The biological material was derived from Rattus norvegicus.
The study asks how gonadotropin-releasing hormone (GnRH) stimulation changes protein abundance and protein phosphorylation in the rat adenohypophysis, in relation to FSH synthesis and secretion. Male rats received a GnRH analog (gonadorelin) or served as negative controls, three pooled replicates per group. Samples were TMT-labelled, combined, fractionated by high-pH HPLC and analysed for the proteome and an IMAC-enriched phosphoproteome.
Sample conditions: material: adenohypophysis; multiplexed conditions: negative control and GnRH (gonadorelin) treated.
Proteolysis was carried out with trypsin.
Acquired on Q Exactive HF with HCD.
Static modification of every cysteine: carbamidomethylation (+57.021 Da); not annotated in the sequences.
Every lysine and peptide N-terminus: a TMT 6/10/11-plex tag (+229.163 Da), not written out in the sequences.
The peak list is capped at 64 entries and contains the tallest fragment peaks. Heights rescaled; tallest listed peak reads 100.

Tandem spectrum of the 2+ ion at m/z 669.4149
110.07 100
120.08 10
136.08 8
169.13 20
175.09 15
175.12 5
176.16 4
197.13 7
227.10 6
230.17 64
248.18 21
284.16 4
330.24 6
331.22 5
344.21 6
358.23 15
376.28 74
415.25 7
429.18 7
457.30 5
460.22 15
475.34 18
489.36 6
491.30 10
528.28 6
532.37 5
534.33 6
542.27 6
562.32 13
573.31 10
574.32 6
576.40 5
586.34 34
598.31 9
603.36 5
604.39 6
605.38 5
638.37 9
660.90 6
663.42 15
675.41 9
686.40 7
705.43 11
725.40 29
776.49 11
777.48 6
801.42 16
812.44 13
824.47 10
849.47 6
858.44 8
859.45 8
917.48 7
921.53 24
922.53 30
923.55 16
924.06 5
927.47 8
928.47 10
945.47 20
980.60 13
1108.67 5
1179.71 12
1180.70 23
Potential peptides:
#1 QGFISSLK: high
Mods: only the fixed ones
Calculated monoisotopic mass: 1336.8120 Da
Error: +2.4 ppm
Intensity explained: 29%
Backbone bonds with an ion: 7 of 7
Protein's organism: Rattus norvegicus
Measured neutral mass: 1336.815 Da
Order not fixed by the main ion series: none
Ions assigned: 120.08 immonium F, 230.17 tag ion, 330.24 a1, 358.23 b1, 376.28 y1, 415.25 b2, 489.36 y2, 534.33 a3, 562.32 b3, 576.40 y3, 660.90 prec-NH3++, 663.42 y4, 675.41 b4, 849.47 b6, 980.60 y7